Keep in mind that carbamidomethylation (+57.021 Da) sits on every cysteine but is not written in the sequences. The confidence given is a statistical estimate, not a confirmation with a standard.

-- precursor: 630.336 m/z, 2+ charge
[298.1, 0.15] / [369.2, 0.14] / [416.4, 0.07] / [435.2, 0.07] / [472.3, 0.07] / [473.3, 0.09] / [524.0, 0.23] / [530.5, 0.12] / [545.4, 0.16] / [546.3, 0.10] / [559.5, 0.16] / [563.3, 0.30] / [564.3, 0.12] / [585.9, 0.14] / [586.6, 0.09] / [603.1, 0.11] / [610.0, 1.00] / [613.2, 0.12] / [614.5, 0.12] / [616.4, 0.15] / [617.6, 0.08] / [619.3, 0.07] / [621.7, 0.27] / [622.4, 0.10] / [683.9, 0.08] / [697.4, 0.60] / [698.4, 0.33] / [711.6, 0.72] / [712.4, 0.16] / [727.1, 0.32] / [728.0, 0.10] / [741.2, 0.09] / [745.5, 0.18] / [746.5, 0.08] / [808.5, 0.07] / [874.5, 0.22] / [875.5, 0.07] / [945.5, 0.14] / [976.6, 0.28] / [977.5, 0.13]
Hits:
1) ISYAQPKPGEVA, probability 0.90
PTMs: none; Molecular formula: C57H90N14O18; Calculated mass: 1258.6558 Da; Matched intensity: 24%; Backbone bonds with an ion: 4 of 11; Protein match: RRM domain-containing protein (CHLRE_10g466450v5, A0A2K3DC97); Taxon: Chlamydomonas reinhardtii; Order taken from the database: I1-S2, Y3-A4, P6-K7, P8-A12
Assigned peaks: 435.2 [b4]; 472.3 [y5]; 530.5 [y10^2]; 545.4 [b5-18]; 563.3 [b5]; 564.3 [b5 isotope]; 697.4 [y7]; 698.4 [y7 isotope]; 808.5 [y8-17]

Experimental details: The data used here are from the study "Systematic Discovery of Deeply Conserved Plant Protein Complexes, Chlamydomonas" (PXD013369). This one is from Chlamydomonas reinhardtii. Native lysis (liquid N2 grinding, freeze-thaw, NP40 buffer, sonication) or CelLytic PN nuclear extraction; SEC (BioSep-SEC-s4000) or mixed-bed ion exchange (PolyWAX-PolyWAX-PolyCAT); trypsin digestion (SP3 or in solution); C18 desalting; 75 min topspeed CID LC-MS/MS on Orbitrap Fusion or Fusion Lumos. Conditions of this sample: run type: fraction series; strain: UTEX 2337 (cell wall-less); material: whole cells; extract: nuclear extract (CelLytic PN kit); method: size exclusion fractionation (BioSep-SEC-s4000), Orbitrap Fusion; fraction: 27. The proteins had been digested by trypsin. Fragment tolerance: 0.5 m/z.